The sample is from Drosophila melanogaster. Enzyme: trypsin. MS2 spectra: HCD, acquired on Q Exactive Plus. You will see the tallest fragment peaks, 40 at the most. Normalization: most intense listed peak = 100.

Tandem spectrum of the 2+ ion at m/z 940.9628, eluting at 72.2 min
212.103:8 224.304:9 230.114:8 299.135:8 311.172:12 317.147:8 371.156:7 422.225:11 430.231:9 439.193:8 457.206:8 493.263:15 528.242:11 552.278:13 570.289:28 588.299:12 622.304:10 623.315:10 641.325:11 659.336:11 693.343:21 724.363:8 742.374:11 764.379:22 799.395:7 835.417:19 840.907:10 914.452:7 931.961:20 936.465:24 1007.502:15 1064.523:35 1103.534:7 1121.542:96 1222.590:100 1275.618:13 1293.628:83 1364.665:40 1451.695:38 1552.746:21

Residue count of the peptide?
21 residues.

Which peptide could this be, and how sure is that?
LSQTSAATGGATAAAEASTSK
Confidence: almost certain, 99%

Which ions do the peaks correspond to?
212.103 (int(QT-18)); 230.114 (int(QT)); 299.135 (int(SQT-18)); 311.172 (b3-18); 317.147 (int(SQT)); 422.225 (y4); 430.231 (b4); 493.263 (y5); 570.289 (b6-18); 588.299 (b6); 622.304 (y6); 641.325 (b7-18); 659.336 (b7); 693.343 (y7); 742.374 (b8-18); 764.379 (y8); 799.395 (b9-18); 835.417 (y9); 840.907 (y19^2+); 931.961 (precursor-18^2+); 936.465 (y10); 1007.502 (y11); 1064.523 (y12); 1103.534 (y13-18); 1121.542 (y13); 1222.590 (y14); 1275.618 (y15-18); 1293.628 (y15); 1364.665 (y16); 1451.695 (y17); 1552.746 (y18)

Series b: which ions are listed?
b4, b6 and b7.

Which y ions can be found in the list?
y4, y5, y6, y7, y8, y9, y10, y11, y12, y13, y14, y15, y16, y17, y18 and y19.

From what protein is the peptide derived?
Sequoia, isoform A (seq, A1Z995), residues 14 to 34; the same sequence is also encoded elsewhere (other genes: 2).

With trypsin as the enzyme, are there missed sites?
No site was missed.